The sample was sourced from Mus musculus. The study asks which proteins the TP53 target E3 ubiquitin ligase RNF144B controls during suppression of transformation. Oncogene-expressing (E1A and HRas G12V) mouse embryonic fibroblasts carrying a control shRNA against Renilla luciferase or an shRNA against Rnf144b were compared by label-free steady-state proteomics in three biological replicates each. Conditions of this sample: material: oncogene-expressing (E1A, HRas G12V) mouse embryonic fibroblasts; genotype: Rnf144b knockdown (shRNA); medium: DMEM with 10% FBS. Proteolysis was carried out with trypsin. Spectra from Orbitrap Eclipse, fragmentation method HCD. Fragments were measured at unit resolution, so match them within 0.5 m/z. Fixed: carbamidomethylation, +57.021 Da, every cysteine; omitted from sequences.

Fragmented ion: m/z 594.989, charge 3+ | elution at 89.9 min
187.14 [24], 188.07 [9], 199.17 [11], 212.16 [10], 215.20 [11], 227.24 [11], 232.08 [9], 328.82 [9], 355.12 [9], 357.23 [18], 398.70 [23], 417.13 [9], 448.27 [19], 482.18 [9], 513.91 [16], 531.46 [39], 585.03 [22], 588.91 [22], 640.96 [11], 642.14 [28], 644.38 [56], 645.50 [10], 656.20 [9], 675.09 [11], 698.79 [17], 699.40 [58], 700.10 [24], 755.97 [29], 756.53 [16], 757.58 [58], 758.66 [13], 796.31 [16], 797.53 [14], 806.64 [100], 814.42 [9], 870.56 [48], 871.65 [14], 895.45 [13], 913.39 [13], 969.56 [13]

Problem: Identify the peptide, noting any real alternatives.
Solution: {"ACANPAAGTVILLENLR": 0.99}

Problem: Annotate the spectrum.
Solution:
531.46,y4+
644.38,y5+
757.58,y6+
870.56,y7+
969.56,y8+
232.08,b2+
417.13,b4+
656.20,b7+
357.23,b8++
814.42,b9+
913.39,b10+
513.91,b11++
675.09,y13-H2O++
398.70,b9-H2O++
448.27,b10-H2O++
645.50,y5+ 13C
758.66,y6+ 13C
871.65,y7+ 13C

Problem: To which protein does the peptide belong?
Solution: Phosphoglycerate kinase 1 (Pgk1, P09411), residues 107 to 123.

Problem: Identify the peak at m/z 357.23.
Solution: The signal at m/z 357.23 is annotated b8++: the first 8 residues (ACANPAAG), charge 2+.